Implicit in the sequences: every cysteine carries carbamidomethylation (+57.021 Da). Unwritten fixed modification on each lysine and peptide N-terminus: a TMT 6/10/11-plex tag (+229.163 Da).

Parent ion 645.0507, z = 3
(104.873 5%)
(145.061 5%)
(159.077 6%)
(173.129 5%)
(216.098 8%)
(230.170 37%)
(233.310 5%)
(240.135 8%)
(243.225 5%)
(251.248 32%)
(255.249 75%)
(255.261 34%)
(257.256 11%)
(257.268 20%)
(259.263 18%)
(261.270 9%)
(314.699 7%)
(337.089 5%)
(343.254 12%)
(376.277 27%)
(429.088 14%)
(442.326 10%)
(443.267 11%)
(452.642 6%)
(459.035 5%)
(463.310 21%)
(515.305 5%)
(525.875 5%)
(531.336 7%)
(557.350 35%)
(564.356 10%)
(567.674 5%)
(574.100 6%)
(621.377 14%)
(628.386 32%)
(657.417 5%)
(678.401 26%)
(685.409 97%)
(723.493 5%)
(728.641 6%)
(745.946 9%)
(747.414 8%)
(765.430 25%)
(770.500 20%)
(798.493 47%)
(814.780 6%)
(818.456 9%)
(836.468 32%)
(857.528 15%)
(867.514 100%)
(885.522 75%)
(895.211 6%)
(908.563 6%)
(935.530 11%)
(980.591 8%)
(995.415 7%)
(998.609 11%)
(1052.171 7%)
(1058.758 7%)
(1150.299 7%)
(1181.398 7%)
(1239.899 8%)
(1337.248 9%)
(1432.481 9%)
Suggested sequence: LVDAGLSLVASGGTSK (confidence 99%)
Mods: only the fixed ones
Chemical formula: C79[13C]8H151N19[15N]2O27
Mass error: +0.3 ppm
Backbone bonds with an ion: 15 of 15
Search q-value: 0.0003
Observed mass: 1932.130 Da
Stretches of unproven order: none
Assigned peaks: 376.277: y1 | 463.310: y2 | 564.356: y3 | 621.377: y4 | 678.401: y5 | 765.430: y6 | 836.468: y7 | 935.530: y8 | 343.254: b1 | 442.326: b2 | 557.350: b3 | 628.386: b4 | 685.409: b5 | 798.493: b6 | 885.522: b7 | 998.609: b8 | 747.414: y6-H2O | 818.456: y7-H2O | 867.514: b7-H2O | 980.591: b8-H2O | 657.417: a5 | 770.500: a6 | 857.528: a7 | 145.061: SG internal | 159.077: AS internal | 216.098: ASG internal | 230.170: intact tag

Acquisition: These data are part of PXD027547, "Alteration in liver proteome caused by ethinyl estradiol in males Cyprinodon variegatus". Species: Cyprinodon variegatus. Experimental condition: run type: fraction series; material: liver; sex: male; TMT mix: 5 ethinyl estradiol 100 ng/L pools and 5 solvent control (DMSO) pools; time: 7 days exposure. Enzyme used for proteolysis: trypsin. Instrument for these spectra: LTQ Orbitrap Elite.